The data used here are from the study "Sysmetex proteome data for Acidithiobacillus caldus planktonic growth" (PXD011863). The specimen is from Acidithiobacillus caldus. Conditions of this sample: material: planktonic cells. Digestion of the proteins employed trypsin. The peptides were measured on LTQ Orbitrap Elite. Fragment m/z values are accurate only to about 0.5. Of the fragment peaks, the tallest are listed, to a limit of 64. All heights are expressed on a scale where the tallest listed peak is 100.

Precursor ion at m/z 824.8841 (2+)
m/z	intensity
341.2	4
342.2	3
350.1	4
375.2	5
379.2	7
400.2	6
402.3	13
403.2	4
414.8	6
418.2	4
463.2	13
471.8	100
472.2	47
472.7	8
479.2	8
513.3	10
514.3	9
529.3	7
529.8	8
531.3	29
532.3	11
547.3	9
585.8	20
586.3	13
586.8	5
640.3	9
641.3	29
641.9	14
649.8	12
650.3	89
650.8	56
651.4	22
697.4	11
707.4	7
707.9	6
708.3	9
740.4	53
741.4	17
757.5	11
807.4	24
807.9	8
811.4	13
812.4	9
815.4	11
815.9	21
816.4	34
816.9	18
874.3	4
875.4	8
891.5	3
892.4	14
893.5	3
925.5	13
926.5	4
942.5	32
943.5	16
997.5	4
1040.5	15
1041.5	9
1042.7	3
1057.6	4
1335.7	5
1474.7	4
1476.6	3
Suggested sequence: AYDQ[Deamidated]IDNAPEERAR
Confidence: 98%
PTMs: deamidation on Q4; Monoisotopic mass: 1647.7489 Da; Matched intensity: 60%; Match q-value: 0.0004; Source protein: Elongation factor Tu (tuf, A0A1E7YQP0); Residues: 46-59; Species: Acidithiobacillus caldus; Stretches of unproven order: A1-Y2, P9-E10, R12-A13
Assigned peaks: b3 350.1, y3 402.3, y3 isotope 403.2, y7++ 414.8, y8++ 471.8, b4 479.2, y4-H2O 513.3, y9++ 529.3, y4 531.3, y4 isotope 532.3, y10++ 585.8, y11-H2O++ 641.3, y11++ 650.3, b6 707.4, y12++ 708.3, y6-NH3 740.4, y6-NH3 isotope 741.4, y6 757.5, y7-NH3 811.4, parent-H2O++ 815.9, b8-H2O 874.3, b8-NH3 875.4, b8 892.4, b8 isotope 893.5, y8-NH3 925.5, y8-NH3 isotope 926.5, y8 942.5, y8 isotope 943.5, y9-NH3 1040.5, y9-NH3 isotope 1041.5, y9 1057.6, b13 1474.7